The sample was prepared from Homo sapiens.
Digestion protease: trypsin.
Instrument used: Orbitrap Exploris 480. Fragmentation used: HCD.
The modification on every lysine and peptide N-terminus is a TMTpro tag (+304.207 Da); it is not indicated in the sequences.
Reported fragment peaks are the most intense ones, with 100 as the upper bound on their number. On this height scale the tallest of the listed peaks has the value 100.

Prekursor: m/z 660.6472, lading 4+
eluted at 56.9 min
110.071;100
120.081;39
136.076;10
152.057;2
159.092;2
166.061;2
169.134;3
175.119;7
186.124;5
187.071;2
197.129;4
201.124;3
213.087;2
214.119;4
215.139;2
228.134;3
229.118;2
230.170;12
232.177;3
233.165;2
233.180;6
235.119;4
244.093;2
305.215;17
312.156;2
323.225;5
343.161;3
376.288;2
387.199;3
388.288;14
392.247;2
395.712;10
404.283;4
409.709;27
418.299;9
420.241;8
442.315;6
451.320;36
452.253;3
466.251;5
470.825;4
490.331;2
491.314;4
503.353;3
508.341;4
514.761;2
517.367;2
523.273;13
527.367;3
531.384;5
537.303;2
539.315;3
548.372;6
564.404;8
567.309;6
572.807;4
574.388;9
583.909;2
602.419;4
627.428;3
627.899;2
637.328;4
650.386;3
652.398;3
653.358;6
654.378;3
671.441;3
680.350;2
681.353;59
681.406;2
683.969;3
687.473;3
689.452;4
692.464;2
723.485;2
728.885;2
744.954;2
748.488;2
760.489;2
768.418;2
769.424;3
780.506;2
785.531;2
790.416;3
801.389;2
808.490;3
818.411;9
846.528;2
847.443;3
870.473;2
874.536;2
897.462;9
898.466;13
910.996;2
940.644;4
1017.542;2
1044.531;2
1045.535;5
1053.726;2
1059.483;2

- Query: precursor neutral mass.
  In daltons, 2638.560, from (m/z − 1.00728) × 4.

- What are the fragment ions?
  451.320 [y1 +K] | 442.315 [y2²⁺ +K] | 940.644 [y3 +G] | 470.825 [y3²⁺] | 1053.726 [y4 +L] | 527.367 [y4²⁺] | 583.909 [y5²⁺ +L] | 627.428 [y6²⁺ +S] | 683.969 [y7²⁺ +L] | 748.488 [y8²⁺ +E] | 420.241 [b1 +D] | 567.309 [b2 +F] | 681.353 [b3 +N] | 818.411 [b4 +H] | 409.709 [b4²⁺] | 466.251 [b5²⁺ +I] | 1045.535 [b6 +N] | 523.273 [b6²⁺] | 572.807 [b7²⁺ +V] | 637.328 [b8²⁺ +E] | 846.528 [y10-NH3²⁺] | 801.389 [b4-NH3] | 514.761 [b6-NH3²⁺] | 870.473 [b13-NH3²⁺] | 392.247 [a1] | 539.315 [a2] | 653.358 [a3] | 790.416 [a4] | 1017.542 [a6] | 186.124 [internal NV-CO] | 201.124 [internal LS] | 214.119 [internal NV] | 228.134 [internal IN] | 229.118 [internal VE] | 343.161 [internal NVE] | 490.331 [internal GK] | 110.071 [immonium H] | 120.081 [immonium F] | 305.215 [whole tag]

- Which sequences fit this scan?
    DFNHINVELSLLGKK, almost certain, 99%

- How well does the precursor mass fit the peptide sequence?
  The deviation from the calculated m/z of 660.6480 is -1.2 ppm.

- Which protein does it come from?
  Large ribosomal subunit protein uL6 (RPL9, P32969), residues 37 to 51.

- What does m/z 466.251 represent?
  The ion b5²⁺ accounts for m/z 466.251: the first 5 residues (DFNHI), charge 2+.